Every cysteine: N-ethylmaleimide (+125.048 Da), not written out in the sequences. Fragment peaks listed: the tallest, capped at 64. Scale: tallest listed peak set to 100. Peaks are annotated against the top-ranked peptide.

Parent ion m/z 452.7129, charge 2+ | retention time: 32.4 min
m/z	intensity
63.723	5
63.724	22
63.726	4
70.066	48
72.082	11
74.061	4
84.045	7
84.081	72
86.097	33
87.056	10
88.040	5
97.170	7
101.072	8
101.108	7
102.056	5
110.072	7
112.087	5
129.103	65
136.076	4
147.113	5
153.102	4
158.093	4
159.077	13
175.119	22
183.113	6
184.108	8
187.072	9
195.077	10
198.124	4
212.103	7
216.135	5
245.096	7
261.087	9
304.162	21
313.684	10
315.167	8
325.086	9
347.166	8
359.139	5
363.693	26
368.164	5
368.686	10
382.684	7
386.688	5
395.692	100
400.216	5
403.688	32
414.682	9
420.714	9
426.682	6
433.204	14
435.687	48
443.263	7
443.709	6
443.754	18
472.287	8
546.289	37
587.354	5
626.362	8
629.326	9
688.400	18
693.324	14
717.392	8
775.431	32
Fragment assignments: {"y6++": 395.692, "imm. P": 70.066, "y4": 546.289, "imm. L/I": 86.097, "y6-CH4SO++": 363.693, "y1": 175.119, "y2": 304.162, "y3": 433.204, "y5": 693.324, "b2-NH3": 195.077, "a1": 87.056, "y5-CH4SO": 629.326, "prec-CH4SO++": 420.714, "y5++": 347.166, "y5-CH4SO++": 315.167, "a2": 184.108, "imm. E-H2O": 84.045, "b2": 212.103, "prec-H2O++": 443.709, "imm. R-NH3": 112.087, "b3": 359.139, "y6-H2O++": 386.688, "imm. E": 102.056, "y1-NH3": 158.093}
Possible identities: {"NPM(ox)LEER": 0.99}
Formula: C36H61N11O14S | Monoisotopic mass: 903.4120 Da | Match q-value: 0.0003 | Neutral mass: 903.411 Da

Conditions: The sample was sourced from Drosophila melanogaster. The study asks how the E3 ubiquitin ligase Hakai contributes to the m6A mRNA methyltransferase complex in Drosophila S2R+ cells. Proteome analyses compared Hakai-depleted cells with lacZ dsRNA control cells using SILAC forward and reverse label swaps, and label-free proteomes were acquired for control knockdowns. Experimental condition: strain: S2R+; material: cells; genotype: control knockdown (lacZ dsRNA). The peptides result from digestion with trypsin. The instrument was Q Exactive Plus, and the fragmentation method was HCD.